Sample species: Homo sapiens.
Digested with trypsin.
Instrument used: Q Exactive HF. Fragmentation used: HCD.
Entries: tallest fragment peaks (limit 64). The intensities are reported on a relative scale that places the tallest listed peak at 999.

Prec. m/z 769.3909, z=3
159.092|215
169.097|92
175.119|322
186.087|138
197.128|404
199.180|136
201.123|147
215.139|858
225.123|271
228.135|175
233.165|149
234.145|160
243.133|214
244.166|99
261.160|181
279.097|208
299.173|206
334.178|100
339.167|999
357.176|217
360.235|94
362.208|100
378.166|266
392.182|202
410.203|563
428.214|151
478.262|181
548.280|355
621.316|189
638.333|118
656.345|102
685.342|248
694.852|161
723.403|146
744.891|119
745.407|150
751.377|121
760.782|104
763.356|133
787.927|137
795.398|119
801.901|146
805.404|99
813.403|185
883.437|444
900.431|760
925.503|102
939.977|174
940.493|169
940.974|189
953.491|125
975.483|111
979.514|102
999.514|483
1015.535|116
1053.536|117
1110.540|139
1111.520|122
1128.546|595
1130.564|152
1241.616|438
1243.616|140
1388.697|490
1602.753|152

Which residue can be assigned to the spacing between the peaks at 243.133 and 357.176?
The gap equals 114.043 and corresponds to asparagine (N), which has a residue mass of 114.043.

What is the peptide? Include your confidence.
{"ELNALYDVFLEVSQHWQSK": "99%"}

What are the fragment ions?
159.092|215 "W immonium"
169.097|92 "?"
175.119|322 "?"
186.087|138 "internal NA"
197.128|404 "?"
199.180|136 "?"
201.123|147 "?"
215.139|858 "a2"
225.123|271 "b2-H2O"
228.135|175 "internal LN"
233.165|149 "internal FL-CO"
234.145|160 "y2"
243.133|214 "b2"
244.166|99 "?"
261.160|181 "internal FL"
279.097|208 "internal YD"
299.173|206 "internal LNA"
334.178|100 "?"
339.167|999 "b3-H2O"
357.176|217 "b3"
360.235|94 "?"
362.208|100 "y3"
378.166|266 "internal YDV"
392.182|202 "internal LYD"
410.203|563 "b4-H2O"
428.214|151 "b4"
478.262|181 "?"
548.280|355 "y4"
621.316|189 "y10++"
638.333|118 "?"
656.345|102 "?"
685.342|248 "y5"
694.852|161 "y11++"
723.403|146 "?"
744.891|119 "?"
745.407|150 "?"
751.377|121 "?"
760.782|104 "?"
763.356|133 "?"
787.927|137 "?"
795.398|119 "y6-H2O"
801.901|146 "y13++"
805.404|99 "?"
813.403|185 "y6"
883.437|444 "y14++"
900.431|760 "y7"
925.503|102 "?"
939.977|174 "y15++"
940.493|169 "?"
940.974|189 "?"
953.491|125 "?"
975.483|111 "y16++"
979.514|102 "?"
999.514|483 "y8"
1015.535|116 "?"
1053.536|117 "?"
1110.540|139 "y9-H2O"
1111.520|122 "y9-NH3"
1128.546|595 "y9"
1130.564|152 "?"
1241.616|438 "y10"
1243.616|140 "?"
1388.697|490 "y11"
1602.753|152 "?"

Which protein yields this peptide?
Deoxyribonuclease-1-like 1 (DNASE1L1, P49184), residues 157 to 175.

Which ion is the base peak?
For m/z 339.167, the assignment is b3-H2O: the first 3 residues (ELN), charge 1+ after loss of water.

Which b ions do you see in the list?
b2, b3 and b4.